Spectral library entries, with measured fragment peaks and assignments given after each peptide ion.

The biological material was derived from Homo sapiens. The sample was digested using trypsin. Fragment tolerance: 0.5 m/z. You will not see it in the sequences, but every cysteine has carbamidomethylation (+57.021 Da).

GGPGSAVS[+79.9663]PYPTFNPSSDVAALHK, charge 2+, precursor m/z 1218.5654
168.07 [8]
172.10 [5]
186.10 [8]
204.11 [17]
242.18 [7]
251.08 [6] "b4-H2O"
266.16 [18] "y2-H2O"
269.06 [7] "b4"
274.07 [5]
284.14 [33] "y2"
285.15 [7]
297.16 [5]
330.13 [9]
356.12 [10] "b5"
364.12 [7]
366.16 [8]
392.11 [6]
397.34 [18] "y3"
399.14 [6] "a6"
409.24 [16] "b6-H2O"
412.18 [5]
427.23 [16] "b6"
428.13 [5] "b6 iso1"
461.17 [10]
468.26 [20] "y4"
478.21 [9]
479.16 [6]
481.16 [7]
486.29 [5]
496.24 [8]
498.26 [6] "a7"
499.25 [5]
508.24 [17] "b7-H2O"
509.21 [5]
526.28 [9] "b7"
539.27 [16] "y5"
540.30 [5] "y5 iso1"
577.27 [6]
578.37 [6]
595.32 [18] "b8-H3PO4"
638.38 [19] "y6"
692.33 [9] "b9-H3PO4"
713.34 [5]
720.30 [5]
741.37 [10]
742.35 [20] "y14^2"
753.33 [6] "y7"
827.40 [6]
837.35 [15]
840.42 [7] "y8"
841.51 [5]
855.42 [58] "b10-H3PO4"
856.39 [16] "b10-H3PO4 iso1"
907.00 [11] "y17-H3PO4^2"
907.57 [8]
927.47 [7] "y9"
956.42 [12] "y17^2 or y18-H3PO4^2"
956.90 [13]
991.89 [7]
992.56 [11]
1024.63 [56] "y10"
1025.72 [17] "y10 iso1"
1035.50 [8] "y20-H3PO4^2"
1087.60 [6]
1104.10 [5] "y21-H2O^2"
1112.53 [12] "y22-H3PO4^2"
1113.14 [28] "y21^2"
1120.48 [5]
1138.64 [25] "y11"
1139.58 [8] "y11 iso1"
1152.07 [7]
1160.59 [13]
1161.13 [20]
1161.67 [5]
1162.07 [5]
1169.57 [59] "prec-H3PO4^2"
1170.16 [100]
1200.59 [15] "b13-H3PO4"
1201.53 [7] "b13-H3PO4 iso1"
1209.56 [8] "prec-H2O^2"
1210.10 [6]
1215.24 [5]
1285.79 [13] "y12"
1297.63 [6]
1314.62 [13] "b14-H3PO4"
1355.67 [8]
1386.76 [6] "y13"
1465.80 [15] "y14-H2O"
1466.81 [6]
1483.78 [72] "y14"
1484.79 [43] "y14 iso1"
1646.81 [10] "y15"
1647.85 [7] "y15 iso1"
1743.83 [31] "y16"
1744.83 [29] "y16 iso1"
1795.83 [5]
1812.89 [13] "y17-H3PO4"
1813.83 [9] "y17-H3PO4 iso1"
1911.89 [7] "y18-H3PO4"
1912.88 [7] "y18-H3PO4 iso1"
Probability: 98%

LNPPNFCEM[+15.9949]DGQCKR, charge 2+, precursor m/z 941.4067
157.11 [2] "y1-H2O"
175.12 [11] "y1"
183.06 [3]
187.08 [3]
200.12 [2] "a2"
211.06 [2] "b2-NH3"
212.15 [4]
227.10 [2]
228.18 [16] "b2"
258.10 [2]
259.09 [4]
262.16 [2]
277.16 [2]
286.25 [2] "y2-NH3"
303.28 [2] "y2"
309.20 [6]
316.21 [3]
341.20 [3]
404.21 [3] "b4-H2O"
406.17 [3]
415.18 [2]
428.22 [3]
440.26 [3]
456.21 [3]
463.23 [3] "y3"
487.24 [6]
488.18 [3]
601.33 [2]
617.31 [8]
618.31 [6]
619.31 [2]
648.33 [18] "y5"
649.33 [4] "y5 iso1"
691.38 [2]
698.84 [2]
714.39 [2]
715.42 [3]
730.75 [2]
731.18 [3]
732.41 [9]
733.49 [9]
734.38 [4]
745.24 [3] "y6-H2O"
747.37 [10]
747.90 [6]
750.44 [2]
763.32 [3] "y6"
779.34 [13] "y12^2"
779.91 [8]
782.35 [3]
782.92 [2]
786.83 [2]
787.54 [11]
795.85 [79]
796.44 [54]
819.25 [16] "y13-H2O^2 or y13-NH3^2"
819.98 [4]
827.82 [100] "y13^2"
828.41 [87]
831.49 [3]
832.41 [3]
876.41 [3]
877.52 [14]
889.42 [2]
890.58 [4]
900.80 [4]
904.34 [2]
909.40 [2]
909.91 [3]
910.36 [3] "y7"
923.30 [2]
924.30 [2]
932.32 [11] "prec-H2O^2"
932.98 [3]
933.45 [5]
944.46 [6] "a8"
1007.40 [6]
1008.41 [2]
1039.43 [2] "y8"
1061.53 [4]
1084.57 [4]
1085.54 [2]
1135.52 [3]
1189.60 [2]
1190.60 [5]
1191.61 [2]
1199.50 [4] "y9"
1282.60 [3]
1319.57 [4]
1346.47 [3] "y10"
1396.63 [2]
1460.60 [2] "y11"
1466.63 [2]
1493.60 [5]
1494.67 [3]
1557.62 [7] "y12"
1558.57 [4] "y12 iso1"
1590.65 [2]
1654.74 [2] "y13"
1655.70 [2] "y13 iso1"
Probability: 99%

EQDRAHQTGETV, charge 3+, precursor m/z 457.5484
118.10 [27] "y1"
129.12 [100]
130.06 [23]
147.05 [34]
155.08 [21]
157.07 [18]
173.14 [16]
175.13 [20]
185.13 [43]
186.07 [17]
187.04 [16]
201.14 [15]
203.16 [14]
213.15 [12]
215.13 [14]
219.12 [14] "y2"
223.14 [18]
226.13 [12]
230.15 [17] "a2"
240.11 [13]
248.07 [11]
251.06 [20]
252.10 [15]
258.02 [12] "b2"
264.16 [28]
264.66 [24]
265.13 [21]
266.14 [14]
288.18 [14]
328.10 [11]
346.14 [13]
352.15 [11]
355.15 [10]
360.15 [11]
371.18 [18]
376.61 [11]
377.31 [23]
384.20 [13]
384.67 [13]
385.16 [19]
385.72 [96]
386.20 [35] "y7^2"
393.17 [12]
394.02 [49]
398.19 [12]
399.14 [16]
401.66 [12]
406.65 [17]
407.19 [12]
407.71 [58]
408.24 [34]
408.85 [29]
418.58 [21]
419.78 [13]
424.17 [22]
424.61 [13]
426.21 [13]
428.17 [13]
433.16 [26] "b7^2"
439.14 [12]
439.60 [16]
440.07 [24]
444.28 [11]
447.59 [12]
448.17 [37]
448.68 [67]
449.19 [57]
449.79 [32]
451.34 [17]
452.18 [13]
452.68 [11]
465.60 [11]
474.61 [14]
503.18 [20]
504.07 [13]
512.15 [30]
512.69 [11]
520.25 [12]
527.21 [11]
554.15 [11]
562.44 [10]
563.02 [13]
575.26 [22]
576.70 [29]
577.16 [18]
577.65 [10]
618.20 [24]
618.74 [11]
661.32 [11]
662.26 [24]
663.24 [17]
683.34 [23]
684.26 [15]
686.34 [11]
701.26 [14]
703.34 [19]
719.33 [12]
737.30 [19] "b6"
738.34 [14]
775.35 [12]
Probability: 99%

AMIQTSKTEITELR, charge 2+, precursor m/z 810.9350
129.10 [100]
130.14 [17]
136.09 [31]
138.13 [16]
147.13 [15]
152.06 [14]
159.06 [19]
171.13 [11]
175.09 [51] "y1 or a2"
185.12 [13] "b2-H2O"
186.13 [15]
187.12 [17]
199.15 [12]
201.12 [16]
203.07 [48] "b2"
204.10 [16]
208.09 [10]
212.14 [14]
216.12 [10]
226.13 [21]
227.16 [18]
230.16 [31]
231.07 [14]
242.15 [42]
244.15 [53]
245.15 [13]
258.10 [13]
259.10 [11]
271.21 [10] "y2-NH3"
274.18 [10]
285.21 [10]
286.14 [12]
288.21 [40] "y2 or a3"
289.17 [11]
310.18 [15]
311.19 [10]
312.11 [10]
316.10 [43] "b3"
329.16 [11]
330.12 [10]
333.17 [13]
369.10 [17]
411.18 [12]
444.23 [13] "b4"
445.20 [10]
460.22 [12]
479.23 [13]
497.22 [11]
518.30 [16] "y4"
549.28 [16]
558.22 [10]
589.41 [11] "y10^2"
596.31 [39]
607.01 [10]
614.23 [12] "b6-H2O"
615.27 [10]
631.36 [16] "y5"
632.39 [10]
635.41 [11]
644.40 [37]
644.93 [16]
645.35 [13]
653.80 [12]
709.97 [56] "y12^2"
731.39 [14]
760.45 [20] "y6"
762.41 [34]
771.33 [12]
775.43 [10] "y13^2"
789.35 [11]
792.40 [10]
793.32 [24]
801.61 [61] "prec-H2O^2"
802.37 [40]
803.00 [10]
804.57 [12]
808.30 [10]
861.49 [45] "y7"
862.35 [19] "y7 iso1"
917.30 [12]
918.33 [14]
989.56 [21] "y8"
990.49 [13]
1009.52 [12]
1076.60 [55] "y9"
1077.61 [23] "y9 iso1"
1080.44 [14]
1081.44 [13]
1106.52 [18]
1107.54 [10]
1177.63 [64] "y10"
1178.61 [34] "y10 iso1"
1181.45 [10]
1209.45 [25]
1210.43 [13]
1211.49 [10]
1305.69 [30] "y11"
1306.65 [19] "y11 iso1"
1308.53 [10]
1310.51 [11]
Probability: 99%